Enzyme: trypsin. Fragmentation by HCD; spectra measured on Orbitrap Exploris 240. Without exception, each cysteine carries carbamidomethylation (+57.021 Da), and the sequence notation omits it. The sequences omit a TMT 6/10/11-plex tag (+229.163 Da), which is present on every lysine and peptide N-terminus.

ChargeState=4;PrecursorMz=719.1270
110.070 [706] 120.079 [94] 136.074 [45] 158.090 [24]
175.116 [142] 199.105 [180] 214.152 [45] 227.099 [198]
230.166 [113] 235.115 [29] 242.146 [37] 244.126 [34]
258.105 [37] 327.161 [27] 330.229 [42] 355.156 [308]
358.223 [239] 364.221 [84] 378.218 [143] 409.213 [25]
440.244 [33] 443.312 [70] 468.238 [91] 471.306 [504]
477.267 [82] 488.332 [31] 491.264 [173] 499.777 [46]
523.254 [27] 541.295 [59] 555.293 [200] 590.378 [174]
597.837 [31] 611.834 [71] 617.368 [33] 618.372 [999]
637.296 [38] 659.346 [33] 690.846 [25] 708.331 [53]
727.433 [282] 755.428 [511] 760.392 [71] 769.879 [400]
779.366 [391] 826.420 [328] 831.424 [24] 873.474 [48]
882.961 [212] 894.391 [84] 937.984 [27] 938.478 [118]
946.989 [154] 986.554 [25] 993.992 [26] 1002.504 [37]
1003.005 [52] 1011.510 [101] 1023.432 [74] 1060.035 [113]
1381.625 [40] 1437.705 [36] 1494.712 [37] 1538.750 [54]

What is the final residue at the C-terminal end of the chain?
Arginine, symbol R.

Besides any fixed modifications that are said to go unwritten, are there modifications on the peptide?
No, none.

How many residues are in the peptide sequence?
21 amino acid residues.

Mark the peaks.
110.070  H immonium
120.079  F immonium
136.074  Y immonium
158.090  y1-17
175.116  y1
199.105  int(PE-28)
214.152  int(QL-28)
227.099  int(PE)
230.166  intact tag
235.115  int(HP)
242.146  int(QL)
258.105  int(EQ)
330.229  a1
355.156  int(PEQ)
358.223  b1
378.218  b4^2
409.213  y3
443.312  a2
468.238  int(PEQL)
471.306  b2
491.264  b6^2
523.254  y4
555.293  b7^2
590.378  a3
611.834  b8^2
618.372  b3
637.296  y5
659.346  int(GKED)
690.846  y10^2
708.331  y6
727.433  a4
755.428  b4
769.879  y12^2
779.366  y7
826.420  y13^2
882.961  y14^2
894.391  y8
937.984  y15-18^2
938.478  y15-17^2
946.989  y15^2
1002.504  y16-18^2
1003.005  y16-17^2
1011.510  y16^2
1023.432  y9
1060.035  y17^2
1437.705  y11
1538.750  y12

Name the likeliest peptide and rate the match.
QLFHPEQLITGKEDAANNYAR [99%]

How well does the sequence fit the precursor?
m/z calculated: 719.1382. Resulting error: -15.6 ppm.

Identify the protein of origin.
Tubulin alpha-1A chain (Tuba1a, P68369), residues 85 to 105 (other genes whose proteins hold it: 6).

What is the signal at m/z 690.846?
Identity of m/z 690.846: y10^2 - the last 10 residues (KEDAANNYAR), charge 2+.